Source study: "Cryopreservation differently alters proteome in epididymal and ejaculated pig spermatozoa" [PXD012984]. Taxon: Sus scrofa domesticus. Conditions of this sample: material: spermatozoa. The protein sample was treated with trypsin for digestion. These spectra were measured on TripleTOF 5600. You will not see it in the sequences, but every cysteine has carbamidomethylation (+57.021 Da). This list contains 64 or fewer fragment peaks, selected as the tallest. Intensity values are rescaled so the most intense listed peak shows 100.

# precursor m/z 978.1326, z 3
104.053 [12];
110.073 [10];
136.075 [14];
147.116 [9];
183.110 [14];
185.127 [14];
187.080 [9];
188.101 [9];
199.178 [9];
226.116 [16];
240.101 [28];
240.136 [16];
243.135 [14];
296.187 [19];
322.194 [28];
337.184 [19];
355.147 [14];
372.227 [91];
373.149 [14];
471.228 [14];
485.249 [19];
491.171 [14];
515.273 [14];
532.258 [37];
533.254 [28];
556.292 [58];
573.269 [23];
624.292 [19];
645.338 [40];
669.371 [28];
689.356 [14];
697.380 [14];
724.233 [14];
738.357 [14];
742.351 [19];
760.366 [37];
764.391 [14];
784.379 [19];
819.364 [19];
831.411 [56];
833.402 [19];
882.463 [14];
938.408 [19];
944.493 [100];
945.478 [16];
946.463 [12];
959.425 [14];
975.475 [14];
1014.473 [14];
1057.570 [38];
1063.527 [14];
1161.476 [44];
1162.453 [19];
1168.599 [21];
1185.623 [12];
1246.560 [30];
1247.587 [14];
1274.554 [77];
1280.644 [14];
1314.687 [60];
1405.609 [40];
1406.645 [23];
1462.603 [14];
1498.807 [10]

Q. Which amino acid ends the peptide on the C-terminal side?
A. That is lysine (K).

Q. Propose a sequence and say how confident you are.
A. AIHYALDCCGLMGGVEQLLADICPQK
Confidence: very high, 99%

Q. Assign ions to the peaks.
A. 372.227 (y3), 532.258 (y4), 645.338 (y5), 760.366 (y6), 831.411 (y7), 944.493 (y8), 1057.570 (y9), 1185.623 (y10), 1314.687 (y11), 764.391 (y14++), 185.127 (b2), 485.249 (b4), 556.292 (b5), 669.371 (b6), 1161.476 (b10), 1274.554 (b11), 1405.609 (b12), 1462.603 (b13), 938.408 (b17++), 742.351 (y6-H2O), 1168.599 (y10-NH3), 226.116 (PQ internal), 491.171 (CCGL internal), 104.053 (Imm-M), 110.073 (Imm-H), 136.075 (Imm-Y)